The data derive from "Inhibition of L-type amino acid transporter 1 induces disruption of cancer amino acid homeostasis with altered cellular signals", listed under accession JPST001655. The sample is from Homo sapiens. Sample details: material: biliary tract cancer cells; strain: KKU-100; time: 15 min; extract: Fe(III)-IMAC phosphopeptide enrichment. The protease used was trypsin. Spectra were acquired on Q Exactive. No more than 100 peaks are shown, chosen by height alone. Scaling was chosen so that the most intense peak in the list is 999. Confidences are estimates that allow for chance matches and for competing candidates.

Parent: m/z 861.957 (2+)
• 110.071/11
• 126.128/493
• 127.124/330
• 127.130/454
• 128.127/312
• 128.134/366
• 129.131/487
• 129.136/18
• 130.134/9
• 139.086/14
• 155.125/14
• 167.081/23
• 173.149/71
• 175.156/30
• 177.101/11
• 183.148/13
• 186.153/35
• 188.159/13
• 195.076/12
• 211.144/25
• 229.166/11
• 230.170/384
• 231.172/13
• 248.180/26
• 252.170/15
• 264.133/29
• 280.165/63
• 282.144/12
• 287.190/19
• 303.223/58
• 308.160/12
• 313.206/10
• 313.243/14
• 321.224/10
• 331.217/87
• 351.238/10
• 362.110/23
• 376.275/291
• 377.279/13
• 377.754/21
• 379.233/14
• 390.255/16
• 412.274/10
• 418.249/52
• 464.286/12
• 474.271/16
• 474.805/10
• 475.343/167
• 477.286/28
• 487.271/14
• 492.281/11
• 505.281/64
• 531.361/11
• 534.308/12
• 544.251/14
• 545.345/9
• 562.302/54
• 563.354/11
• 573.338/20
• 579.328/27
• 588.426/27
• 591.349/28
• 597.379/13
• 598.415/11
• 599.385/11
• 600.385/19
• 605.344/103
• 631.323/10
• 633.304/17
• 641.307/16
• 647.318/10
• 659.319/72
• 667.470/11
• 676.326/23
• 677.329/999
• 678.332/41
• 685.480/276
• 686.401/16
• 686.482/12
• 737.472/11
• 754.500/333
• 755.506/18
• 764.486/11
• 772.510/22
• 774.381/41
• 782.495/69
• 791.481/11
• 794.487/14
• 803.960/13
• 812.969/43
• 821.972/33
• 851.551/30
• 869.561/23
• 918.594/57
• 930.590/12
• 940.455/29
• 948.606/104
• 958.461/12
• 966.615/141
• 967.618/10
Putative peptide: (+229.16)-TSSGDPPS(+79.97)PLVK(+229.16)
P(correct): 99%
Not ruled out: none found
Chemical formula: C67[13C]8H126N15[15N]2O26P; Intensity explained: 81%; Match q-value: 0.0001; From protein: Cell division cycle-associated protein 3 (CDCA3, Q99618); Residues the ladder does not order: P7-S8
Ions assigned: 126.128 [tag reporter], 127.124 [tag reporter], 127.130 [tag reporter], 128.127 [tag reporter], 128.134 [tag reporter], 129.131 [tag reporter], 129.136 [tag reporter], 130.134 [tag reporter], 183.148 [int PL-CO], 211.144 [int PL], 230.170 [tag ion], 231.172 [tag ion 13C], 303.223 [a1], 331.217 [b1], 362.110 [int PPS(+79.97)], 376.275 [y1], 377.279 [y1 13C], 390.255 [a2], 418.249 [b2], 474.805 [y7-H3PO4++], 475.343 [y2], 477.286 [a3], 487.271 [b3-H2O], 505.281 [b3], 534.308 [a4], 562.302 [b4], 588.426 [y3], 659.319 [b5-H2O], 667.470 [y4-H2O], 677.329 [b5], 678.332 [b5 13C], 685.480 [y4], 686.482 [y4 13C], 754.500 [y5-H3PO4], 755.506 [y5-H3PO4 13C], 774.381 [b6], 812.969 [p-H3PO4++], 851.551 [y6-H3PO4], 940.455 [b8-H3PO4], 948.606 [y7-H3PO4]